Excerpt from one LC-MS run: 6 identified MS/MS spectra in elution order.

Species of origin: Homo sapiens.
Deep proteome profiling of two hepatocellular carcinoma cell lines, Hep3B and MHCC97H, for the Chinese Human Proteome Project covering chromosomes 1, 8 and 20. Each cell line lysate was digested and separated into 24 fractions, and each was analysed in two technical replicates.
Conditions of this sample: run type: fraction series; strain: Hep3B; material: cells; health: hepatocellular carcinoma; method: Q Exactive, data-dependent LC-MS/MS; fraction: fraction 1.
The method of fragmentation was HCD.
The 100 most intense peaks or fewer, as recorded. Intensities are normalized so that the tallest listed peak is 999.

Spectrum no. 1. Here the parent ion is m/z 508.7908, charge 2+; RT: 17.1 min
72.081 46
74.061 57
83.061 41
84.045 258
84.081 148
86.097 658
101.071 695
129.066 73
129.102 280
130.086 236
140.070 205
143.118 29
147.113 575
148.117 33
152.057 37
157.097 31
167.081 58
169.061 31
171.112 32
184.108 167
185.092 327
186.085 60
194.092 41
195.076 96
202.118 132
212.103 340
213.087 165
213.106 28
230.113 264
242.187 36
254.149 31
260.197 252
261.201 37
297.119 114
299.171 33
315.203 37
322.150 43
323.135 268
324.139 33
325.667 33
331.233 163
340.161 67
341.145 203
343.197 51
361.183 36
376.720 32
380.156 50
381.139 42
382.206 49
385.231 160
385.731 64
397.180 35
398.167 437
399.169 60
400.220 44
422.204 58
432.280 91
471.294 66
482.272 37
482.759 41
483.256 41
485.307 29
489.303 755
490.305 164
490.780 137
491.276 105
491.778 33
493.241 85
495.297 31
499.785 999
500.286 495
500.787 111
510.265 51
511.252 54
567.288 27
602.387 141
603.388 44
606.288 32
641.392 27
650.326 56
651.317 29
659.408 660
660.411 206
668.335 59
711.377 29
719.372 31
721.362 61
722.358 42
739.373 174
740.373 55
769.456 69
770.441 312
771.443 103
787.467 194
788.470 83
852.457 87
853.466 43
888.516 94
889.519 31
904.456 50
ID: QTQGLGTALK
Confidence: 99%
Assigned peaks: 74.06: imm. T | 84.05: imm. Q-NH3 | 84.08: imm. K-NH3 | 86.10: imm. L/I | 101.07: a1 | 129.10: y1-H2O | 130.09: y1-NH3 | 143.12: internal GL-CO | 147.11: y1 | 148.12: y1+i | 171.11: internal GL | 186.09: internal QG | 202.12: a2 | 212.10: b2-H2O | 213.09: b2-NH3 | 213.11: b2-H2O+i | 230.11: b2 | 242.19: y2-H2O | 260.20: y2 | 261.20: y2+i | 299.17: internal QGL | 331.23: y3 | 340.16: b3-H2O | 341.15: b3-NH3 | 343.20: internal LGTA | 385.23: y8-H2O(2+) | 385.73: y8-H2O(2+)+i | 397.18: b4-H2O | 398.17: b4-NH3 | 399.17: b4-NH3+i | 400.22: internal TQGL | 432.28: y4 | 471.29: y5-H2O | 489.30: y5 | 490.31: y5+i | 499.79: p-H2O(2+) | 500.29: p-H2O(2+)+i | 500.79: p-H2O(2+)+2i | 511.25: b5-NH3 | 567.29: b6-H2O | 602.39: y6 | 603.39: y6+i | 641.39: y7-H2O | 659.41: y7 | 660.41: y7+i | 668.34: b7-H2O | 739.37: b8-H2O | 740.37: b8-H2O+i | 769.46: y8-H2O | 770.44: y8-NH3 | 771.44: y8-NH3+i | 787.47: y8 | 788.47: y8+i | 852.46: b9-H2O | 853.47: b9-H2O+i | 888.52: y9 | 889.52: y9+i

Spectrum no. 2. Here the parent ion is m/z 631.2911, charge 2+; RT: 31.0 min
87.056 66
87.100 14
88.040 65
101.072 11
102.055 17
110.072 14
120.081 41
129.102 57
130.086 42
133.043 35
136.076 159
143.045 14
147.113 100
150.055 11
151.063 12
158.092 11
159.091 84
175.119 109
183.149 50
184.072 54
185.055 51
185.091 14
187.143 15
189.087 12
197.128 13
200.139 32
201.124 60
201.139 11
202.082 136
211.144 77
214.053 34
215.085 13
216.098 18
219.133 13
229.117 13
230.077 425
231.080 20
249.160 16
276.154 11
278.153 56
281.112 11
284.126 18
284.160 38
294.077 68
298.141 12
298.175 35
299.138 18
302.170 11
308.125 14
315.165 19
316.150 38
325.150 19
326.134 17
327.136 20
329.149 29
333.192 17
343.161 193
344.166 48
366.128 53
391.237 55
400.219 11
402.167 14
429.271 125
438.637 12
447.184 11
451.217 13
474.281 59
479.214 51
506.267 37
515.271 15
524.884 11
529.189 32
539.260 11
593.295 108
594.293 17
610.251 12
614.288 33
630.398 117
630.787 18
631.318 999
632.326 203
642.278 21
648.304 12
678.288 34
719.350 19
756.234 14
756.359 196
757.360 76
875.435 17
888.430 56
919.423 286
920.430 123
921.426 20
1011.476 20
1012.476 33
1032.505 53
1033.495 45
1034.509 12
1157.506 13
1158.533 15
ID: NDIYYSDLMK
Confidence: 99%
Taxon: Homo sapiens
Assigned peaks: 87.06: a1 | 88.04: imm. D | 129.10: y1-H2O | 130.09: y1-NH3 | 136.08: imm. Y | 147.11: y1 | 201.12: internal DI-CO | 202.08: a2 | 229.12: internal DI | 230.08: b2 | 231.08: b2+i | 278.15: y2 | 298.14: internal SDL-H2O | 299.14: internal YY-CO | 315.17: a3 | 316.15: internal SDL | 325.15: b3-H2O | 326.13: b3-NH3 | 327.14: internal YY | 343.16: b3 | 344.17: b3+i | 366.13: internal YSD | 391.24: y3 | 479.21: internal YSDL | 506.27: y4 | 529.19: internal YYSD | 593.30: y5 | 756.36: y6 | 757.36: y6+i | 919.42: y7 | 920.43: y7+i | 921.43: y7+2i | 1032.51: y8

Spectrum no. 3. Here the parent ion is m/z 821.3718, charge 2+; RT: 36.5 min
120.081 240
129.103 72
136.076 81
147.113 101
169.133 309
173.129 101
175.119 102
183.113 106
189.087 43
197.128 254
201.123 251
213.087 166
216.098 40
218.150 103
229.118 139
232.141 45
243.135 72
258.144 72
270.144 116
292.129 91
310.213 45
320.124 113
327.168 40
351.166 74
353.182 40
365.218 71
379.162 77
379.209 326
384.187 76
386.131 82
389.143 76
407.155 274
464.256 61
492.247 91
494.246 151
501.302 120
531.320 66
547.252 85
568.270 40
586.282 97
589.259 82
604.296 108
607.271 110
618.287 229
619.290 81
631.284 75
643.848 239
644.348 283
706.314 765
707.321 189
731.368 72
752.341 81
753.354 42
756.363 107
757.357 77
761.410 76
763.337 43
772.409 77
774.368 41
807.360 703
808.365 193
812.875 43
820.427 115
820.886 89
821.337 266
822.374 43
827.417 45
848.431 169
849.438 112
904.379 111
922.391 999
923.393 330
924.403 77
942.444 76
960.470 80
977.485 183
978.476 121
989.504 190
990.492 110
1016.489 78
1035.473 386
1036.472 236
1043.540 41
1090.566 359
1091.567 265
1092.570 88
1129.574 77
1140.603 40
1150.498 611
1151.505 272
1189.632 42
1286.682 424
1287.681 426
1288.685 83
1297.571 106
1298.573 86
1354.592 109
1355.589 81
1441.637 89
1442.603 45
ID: LSSGFDIDTPDDFGR
Confidence: 99%
Taxon: Homo sapiens
Assigned peaks: 120.08: imm. F | 173.13: a2 | 175.12: y1 | 183.11: b2-H2O | 201.12: b2 | 213.09: internal PD | 229.12: internal DI | 232.14: y2 | 270.14: b3-H2O | 292.13: internal SGF | 320.12: internal GFD | 327.17: b4-H2O | 379.16: internal SSGF | 379.21: y3 | 407.16: internal SGFD | 492.25: b5 | 589.26: b6-H2O | 607.27: b6 | 706.31: y6 | 707.32: y6+i | 807.36: y7 | 808.37: y7+i | 904.38: y8-H2O | 922.39: y8 | 923.39: y8+i | 924.40: y8+2i | 1035.47: y9 | 1036.47: y9+i | 1150.50: y10 | 1151.51: y10+i | 1297.57: y11 | 1298.57: y11+i | 1354.59: y12 | 1355.59: y12+i | 1441.64: y13

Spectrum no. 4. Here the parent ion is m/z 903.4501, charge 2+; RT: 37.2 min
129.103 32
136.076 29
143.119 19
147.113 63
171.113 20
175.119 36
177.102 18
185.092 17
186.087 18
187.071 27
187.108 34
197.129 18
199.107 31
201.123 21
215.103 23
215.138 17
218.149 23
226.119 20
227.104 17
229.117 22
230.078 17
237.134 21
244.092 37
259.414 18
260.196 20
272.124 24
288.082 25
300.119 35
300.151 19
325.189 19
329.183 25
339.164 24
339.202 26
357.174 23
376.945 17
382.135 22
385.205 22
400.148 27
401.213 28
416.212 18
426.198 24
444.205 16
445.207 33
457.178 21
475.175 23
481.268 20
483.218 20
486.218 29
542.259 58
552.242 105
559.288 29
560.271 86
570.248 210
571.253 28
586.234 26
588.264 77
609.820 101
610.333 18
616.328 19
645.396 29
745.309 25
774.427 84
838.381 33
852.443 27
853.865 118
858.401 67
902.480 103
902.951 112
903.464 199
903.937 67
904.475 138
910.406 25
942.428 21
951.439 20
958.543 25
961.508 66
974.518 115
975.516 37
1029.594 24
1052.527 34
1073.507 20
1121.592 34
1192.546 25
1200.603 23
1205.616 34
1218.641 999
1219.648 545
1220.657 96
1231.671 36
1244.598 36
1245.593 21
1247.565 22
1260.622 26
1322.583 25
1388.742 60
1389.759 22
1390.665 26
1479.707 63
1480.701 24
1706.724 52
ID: GSSGEGLPFAEEGNLTIK
Confidence: 99%
Taxon: Homo sapiens
Assigned peaks: 129.10: y1-H2O | 143.12: internal GL-CO | 147.11: y1 | 171.11: internal GL | 187.07: internal GE | 197.13: internal LT-H2O | 215.14: internal LT | 244.09: internal GEG | 260.20: y2 | 329.18: internal NLT | 357.17: internal GEGL | 400.15: b5-H2O | 445.21: internal PFAE | 475.18: b6 | 560.27: a7 | 570.25: b7-H2O | 571.25: b7-H2O+i | 588.26: b7 | 609.82: y11(2+) | 645.40: y6 | 774.43: y7 | 974.52: y9 | 975.52: y9+i | 1121.59: y10 | 1218.64: y11 | 1219.65: y11+i | 1220.66: y11+2i | 1388.74: y13

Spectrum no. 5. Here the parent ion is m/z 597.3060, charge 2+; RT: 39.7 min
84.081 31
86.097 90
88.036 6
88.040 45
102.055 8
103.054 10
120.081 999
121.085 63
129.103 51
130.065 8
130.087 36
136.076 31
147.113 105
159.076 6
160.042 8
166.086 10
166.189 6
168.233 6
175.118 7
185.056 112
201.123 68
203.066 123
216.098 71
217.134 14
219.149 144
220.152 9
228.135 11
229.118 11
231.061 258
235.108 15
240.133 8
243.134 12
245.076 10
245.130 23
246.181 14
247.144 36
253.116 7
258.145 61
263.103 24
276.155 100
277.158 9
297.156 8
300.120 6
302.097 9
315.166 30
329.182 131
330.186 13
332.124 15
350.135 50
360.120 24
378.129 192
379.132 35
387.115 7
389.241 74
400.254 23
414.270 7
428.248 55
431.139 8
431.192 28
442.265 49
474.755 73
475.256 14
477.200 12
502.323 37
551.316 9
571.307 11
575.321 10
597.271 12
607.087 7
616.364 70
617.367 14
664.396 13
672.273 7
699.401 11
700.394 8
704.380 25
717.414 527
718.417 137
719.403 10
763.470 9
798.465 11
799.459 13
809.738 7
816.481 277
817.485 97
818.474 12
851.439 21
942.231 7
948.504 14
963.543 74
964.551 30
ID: DDFVTNLIEK
Confidence: 99%
Taxon: Homo sapiens
Assigned peaks: 84.08: imm. K-NH3 | 86.10: imm. L/I | 88.04: a1 | 102.06: imm. E | 120.08: imm. F | 121.09: imm. F+i | 129.10: y1-H2O | 130.09: y1-NH3 | 147.11: y1 | 201.12: internal VT | 203.07: a2 | 216.10: internal TN | 219.15: internal FV-CO | 220.15: internal FV-CO+i | 228.14: internal NL | 231.06: b2 | 235.11: internal DF-CO | 243.13: internal IE | 247.14: internal FV | 258.15: y2-H2O | 263.10: internal DF | 276.16: y2 | 277.16: y2+i | 297.16: internal VTN-H2O | 315.17: internal VTN | 329.18: internal TNL | 330.19: internal TNL+i | 350.14: a3 | 360.12: b3-H2O | 378.13: b3 | 379.13: b3+i | 389.24: y3 | 428.25: internal VTNL | 442.27: internal TNLI | 477.20: b4 | 502.32: y4 | 616.36: y5 | 617.37: y5+i | 699.40: y6-H2O | 717.41: y6 | 718.42: y6+i | 798.47: y7-H2O | 799.46: y7-NH3 | 816.48: y7 | 817.49: y7+i | 963.54: y8 | 964.55: y8+i

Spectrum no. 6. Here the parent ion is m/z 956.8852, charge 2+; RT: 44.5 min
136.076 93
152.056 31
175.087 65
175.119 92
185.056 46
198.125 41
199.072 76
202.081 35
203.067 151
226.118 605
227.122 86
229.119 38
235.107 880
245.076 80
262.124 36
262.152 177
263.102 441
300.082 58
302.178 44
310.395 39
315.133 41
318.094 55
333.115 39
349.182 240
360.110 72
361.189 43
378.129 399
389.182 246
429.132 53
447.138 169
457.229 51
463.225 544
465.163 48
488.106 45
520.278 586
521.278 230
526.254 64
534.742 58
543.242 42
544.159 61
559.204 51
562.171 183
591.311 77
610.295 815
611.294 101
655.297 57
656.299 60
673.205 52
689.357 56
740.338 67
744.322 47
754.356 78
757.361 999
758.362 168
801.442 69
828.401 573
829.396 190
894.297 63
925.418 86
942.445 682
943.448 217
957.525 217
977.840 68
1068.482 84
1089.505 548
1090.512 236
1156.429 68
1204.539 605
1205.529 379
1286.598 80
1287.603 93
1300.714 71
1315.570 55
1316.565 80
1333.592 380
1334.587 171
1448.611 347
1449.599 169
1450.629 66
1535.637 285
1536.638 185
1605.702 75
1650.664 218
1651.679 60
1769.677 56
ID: DFDSDEDFNAFFNSSR
Confidence: 99%
Taxon: Homo sapiens
Assigned peaks: 175.12: y1 | 185.06: internal DS-H2O | 202.08: internal NS | 203.07: internal DS | 235.11: a2 | 245.08: internal DE | 262.15: y2 | 263.10: b2 | 300.08: internal DSD-H2O | 318.09: internal DSD | 349.18: y3 | 378.13: b3 | 447.14: internal DSDE | 463.23: y4 | 465.16: b4 | 562.17: b5-H2O | 610.30: y5 | 611.29: y5+i | 740.34: y6-NH3 | 757.36: y6 | 758.36: y6+i | 828.40: y7 | 829.40: y7+i | 925.42: y8-NH3 | 942.45: y8 | 943.45: y8+i | 1089.51: y9 | 1090.51: y9+i | 1204.54: y10 | 1315.57: y11-H2O | 1316.57: y11-NH3 | 1333.59: y11 | 1334.59: y11+i | 1448.61: y12 | 1535.64: y13 | 1536.64: y13+i | 1650.66: y14 | 1651.68: y14+i